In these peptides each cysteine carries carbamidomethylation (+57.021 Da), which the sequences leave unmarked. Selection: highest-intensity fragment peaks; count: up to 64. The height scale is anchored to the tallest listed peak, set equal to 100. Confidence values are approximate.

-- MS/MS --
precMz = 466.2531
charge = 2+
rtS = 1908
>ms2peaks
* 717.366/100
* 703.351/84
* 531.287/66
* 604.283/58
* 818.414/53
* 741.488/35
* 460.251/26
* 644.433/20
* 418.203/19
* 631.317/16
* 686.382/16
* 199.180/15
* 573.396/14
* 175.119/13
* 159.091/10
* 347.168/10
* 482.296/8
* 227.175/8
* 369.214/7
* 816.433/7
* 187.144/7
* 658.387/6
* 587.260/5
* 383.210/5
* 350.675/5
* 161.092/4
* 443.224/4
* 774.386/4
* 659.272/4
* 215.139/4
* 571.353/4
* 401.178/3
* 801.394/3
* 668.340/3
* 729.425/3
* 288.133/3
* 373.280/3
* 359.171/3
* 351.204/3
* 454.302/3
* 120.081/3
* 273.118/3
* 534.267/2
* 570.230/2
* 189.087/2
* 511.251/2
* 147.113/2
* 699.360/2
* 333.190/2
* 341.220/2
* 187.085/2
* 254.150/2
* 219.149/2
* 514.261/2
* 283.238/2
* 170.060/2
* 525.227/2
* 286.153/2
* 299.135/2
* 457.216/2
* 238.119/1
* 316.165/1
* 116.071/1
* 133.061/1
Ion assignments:
* 175.119 = y1 +R
* 347.168 = y3 +GD
* 460.251 = y4 +I
* 531.287 = y5 +A
* 717.366 = y6 +W
* 818.414 = y7 +T
* 215.139 = b2 +IT
* 273.118 = y2-17
* 443.224 = y4-17
* 514.261 = y5-17
* 699.360 = y6-18
* 350.675 = y6-17^2
* 801.394 = y7-17
* 383.210 = b3-18
* 187.144 = a2
* 288.133 = int(TW)
* 359.171 = int(TWA)
* 159.091 = imm. W
Proposed peptide: ITWAIGDR, confident
Modified residues: none; Mass error: -0.7 ppm; Matched intensity: 45%; Backbone bonds with an ion: 6 of 7; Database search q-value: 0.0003; Source protein: NADH-ubiquinone oxidoreductase chain 5 (ND5, P08739); Residues: 529-536; Taxon: Chlamydomonas reinhardtii; Order taken from the database: G6-D7

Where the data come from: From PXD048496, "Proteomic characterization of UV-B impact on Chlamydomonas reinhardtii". The sample material stems from Chlamydomonas reinhardtii. The study examines how UV-B exposure changes the proteome of the green alga Chlamydomonas reinhardtii, with attention to photoprotection and light-harvesting complex proteins. Cells were exposed to UV-B or kept under a UV-B-blocking filter, both under dim white light, for 16 h, in three biological replicates each. The proteins had been digested by trypsin. These spectra were measured on Q Exactive HF.